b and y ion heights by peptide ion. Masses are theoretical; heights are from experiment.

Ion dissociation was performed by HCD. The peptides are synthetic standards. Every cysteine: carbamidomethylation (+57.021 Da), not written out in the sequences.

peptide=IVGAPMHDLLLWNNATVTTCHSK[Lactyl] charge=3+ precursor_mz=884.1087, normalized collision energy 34
110.0706 [95] y1^2+;
213.1598 [20] b2;
270.1812 [28] b3;
341.2183 [17] b4;
411.2024 [18] b8^2+;
652.7986 [9] y11^2+;
704.3032 [15] y5;
706.3705 [17] b7;
821.3975 [66] b8;
934.4815 [99] b9;
1047.5656 [100] b10;
1160.6497 [36] b11;
1346.7289 [9] b12

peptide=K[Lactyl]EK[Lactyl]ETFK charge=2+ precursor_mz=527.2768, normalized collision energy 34
147.1128 [44] y1;
294.1812 [27] y2;
330.1660 [43] b2;
380.6898 [2] b5^2+;
395.2289 [36] y3;
524.2715 [26] y4;
530.2820 [26] b3;
659.3246 [10] b4;
724.3876 [100] y5;
760.3723 [10] b5;
853.4302 [81] y6;
907.4407 [2] b6

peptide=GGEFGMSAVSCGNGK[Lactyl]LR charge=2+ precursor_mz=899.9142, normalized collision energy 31
115.0502 [36] b2;
175.1190 [100] y1;
244.0928 [84] b3;
288.2030 [27] y2;
391.1612 [18] b4;
448.1827 [46] b5;
488.3191 [15] y3;
531.7717 [1] y9^2+;
545.3406 [36] y4;
579.2231 [22] b6;
610.8062 [8] y11^2+;
659.3835 [7] y5;
666.2552 [12] b7;
704.8372 [6] y13^2+;
716.4050 [64] y6;
737.2923 [19] b8;
963.4677 [1] y8;
1408.6671 [24] y13

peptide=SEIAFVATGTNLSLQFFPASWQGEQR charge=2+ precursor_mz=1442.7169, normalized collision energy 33
175.1190 [13] y1;
217.0819 [21] b2;
303.1775 [18] y2;
330.1660 [33] b3;
401.2031 [26] b4;
432.2201 [5] y3;
489.2416 [15] y4;
548.2715 [12] b5;
617.3002 [13] y5;
647.3399 [7] b6;
718.3770 [3] b7;
803.3795 [13] y6;
890.4115 [16] y7;
961.4486 [6] y8;
1058.5013 [100] y9;
1204.6208 [3] b12;
1205.5698 [30] y10;
1352.6382 [18] y11;
1480.6968 [13] y12;
1593.7809 [6] y13;
1680.8129 [15] y14

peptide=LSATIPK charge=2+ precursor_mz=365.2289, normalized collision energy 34
147.1128 [100] y1;
201.1234 [34] b2;
244.1656 [14] y2;
272.1605 [8] b3;
357.2496 [8] y3;
458.2973 [4] y4;
616.3665 [60] y6

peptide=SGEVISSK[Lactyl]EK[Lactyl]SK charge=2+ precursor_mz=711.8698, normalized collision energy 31
145.0608 [21] b2;
147.1128 [11] y1;
234.1448 [7] y2;
274.1034 [100] b3;
373.1718 [57] b4;
425.7295 [1] y6^2+;
434.2609 [18] y3;
469.2455 [5] y7^2+;
486.2558 [6] b5;
495.2429 [1] b9^2+;
525.7875 [2] y8^2+;
563.3035 [14] y4;
573.2878 [3] b6;
575.3217 [2] y9^2+;
763.4196 [11] y5;
850.4517 [24] y6;
860.4360 [1] b8;
937.4836 [99] y7;
989.4786 [1] b9;
1050.5677 [54] y8;
1149.6361 [13] y9;
1278.6787 [1] y10

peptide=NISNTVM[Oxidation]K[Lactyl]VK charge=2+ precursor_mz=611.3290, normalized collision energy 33
147.1128 [29] y1;
228.1343 [38] b2;
246.1812 [3] y2;
315.1663 [10] b3;
429.2092 [3] b4;
446.2973 [17] y3;
488.7420 [9] b8^2+;
530.2569 [2] b5;
593.3327 [24] y4;
692.4011 [16] y5;
793.4488 [12] y6;
907.4918 [13] y7;
976.4768 [20] b8;
994.5237 [100] y8

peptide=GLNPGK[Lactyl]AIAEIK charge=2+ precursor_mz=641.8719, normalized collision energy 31
147.1128 [34] y1;
171.1128 [60] b2;
260.1969 [31] y2;
285.1557 [28] b3;
320.1767 [7] b6^2+;
382.2085 [7] b4;
389.2395 [6] y3;
439.2299 [5] b5;
451.2713 [3] y8^2+;
460.2766 [18] y4;
499.7977 [100] y9^2+;
556.8192 [10] y10^2+;
573.3607 [16] y5;
613.3611 [1] y11^2+;
639.3461 [6] b6;
644.3978 [29] y6;
710.3832 [3] b7;
823.4672 [2] b8;
844.5139 [5] y7;
901.5353 [20] y8;
998.5881 [79] y9;
1023.5469 [3] b10;
1112.6310 [12] y10

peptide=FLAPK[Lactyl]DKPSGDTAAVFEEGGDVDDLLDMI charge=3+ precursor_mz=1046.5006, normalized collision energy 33
132.1019 [12] y1;
261.1598 [100] b2;
263.1424 [51] y2;
332.1969 [33] b3;
378.1693 [8] y3;
491.2534 [4] y4;
557.3006 [4] b10^2+;
629.3657 [5] b5;
665.3379 [7] b12^2+;
700.8564 [11] b13^2+;
736.3750 [30] b14^2+;
785.9092 [10] b15^2+;
872.4876 [8] b7;
923.9647 [5] b17^2+;
1103.0210 [7] b21^2+;
1228.6208 [8] b11;
1329.6685 [4] b12;
1400.7056 [10] b13;
1471.7427 [26] b14;
1570.8112 [30] b15;
1717.8795 [7] b16;
1846.9221 [3] b17